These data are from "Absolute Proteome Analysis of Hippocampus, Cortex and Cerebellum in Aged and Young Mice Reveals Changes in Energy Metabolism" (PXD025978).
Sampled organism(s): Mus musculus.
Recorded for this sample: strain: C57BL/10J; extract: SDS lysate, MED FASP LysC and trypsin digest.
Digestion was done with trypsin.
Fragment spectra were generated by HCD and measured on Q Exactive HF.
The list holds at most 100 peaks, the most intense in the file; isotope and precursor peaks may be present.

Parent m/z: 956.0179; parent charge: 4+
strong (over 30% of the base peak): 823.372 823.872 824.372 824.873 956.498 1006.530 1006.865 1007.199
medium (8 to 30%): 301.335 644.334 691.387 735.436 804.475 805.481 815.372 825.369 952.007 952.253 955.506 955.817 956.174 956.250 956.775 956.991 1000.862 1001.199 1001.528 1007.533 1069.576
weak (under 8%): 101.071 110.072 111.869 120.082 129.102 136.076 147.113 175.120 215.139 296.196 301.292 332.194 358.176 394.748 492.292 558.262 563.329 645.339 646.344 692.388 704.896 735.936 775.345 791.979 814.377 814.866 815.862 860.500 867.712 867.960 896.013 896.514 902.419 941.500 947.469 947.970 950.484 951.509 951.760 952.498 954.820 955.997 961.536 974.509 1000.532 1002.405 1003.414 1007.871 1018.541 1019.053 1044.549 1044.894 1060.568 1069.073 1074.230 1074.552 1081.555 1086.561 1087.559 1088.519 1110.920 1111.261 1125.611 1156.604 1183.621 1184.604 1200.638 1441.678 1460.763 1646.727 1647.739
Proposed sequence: LIQHAQIPPEDSEIITNMAHLGVPIVTDSTLRRR 90%
Calculated monoisotopic mass: 3820.0418 Da | Error: +0.2 ppm | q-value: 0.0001 | Protein: Syntaxin-binding protein 1 (Stxbp1, O08599) | Residues: 426-459 | Taxon: Mus musculus | Measured neutral mass: 3820.042 Da | Residues the ladder does not order: L1-H4, P9-I14, G22-D28, S29-R33
Ions assigned: imm. Q = 101.071 | imm. H = 110.072 | y1 = 175.120 | y6^2+ = 394.748 | b4 = 492.292 | b5 = 563.329 | b6 = 691.387 | b6 M+1 = 692.388 | y13^2+ = 735.436 | y13^2+ M+1 = 735.936 | y14^2+ = 791.979 | b7 = 804.475 | b7 M+1 = 805.481 | y15^2+ = 860.500 | y16^2+ = 896.013 | y16^2+ M+1 = 896.514 | b17-H2O^2+ = 941.500 | b17^2+ = 950.484 | precursor-H2O^4+ = 951.509 | precursor-NH3^4+ = 951.760 | precursor-NH3^4+ M+1 = 952.007 | precursor-NH3^4+ M+2 = 952.253 | precursor-NH3^4+ M+3 = 952.498 | y17^2+ = 961.536 | y27^3+ = 1006.530 | y27^3+ M+1 = 1006.865 | y27^3+ M+2 = 1007.199 | y27^3+ M+3 = 1007.533 | y18^2+ = 1018.541 | y19-NH3^2+ = 1060.568 | y19^2+ = 1069.073 | y19^2+ M+1 = 1069.576 | y20^2+ = 1125.611 | b13-NH3 = 1441.678 | y26^2+ = 1460.763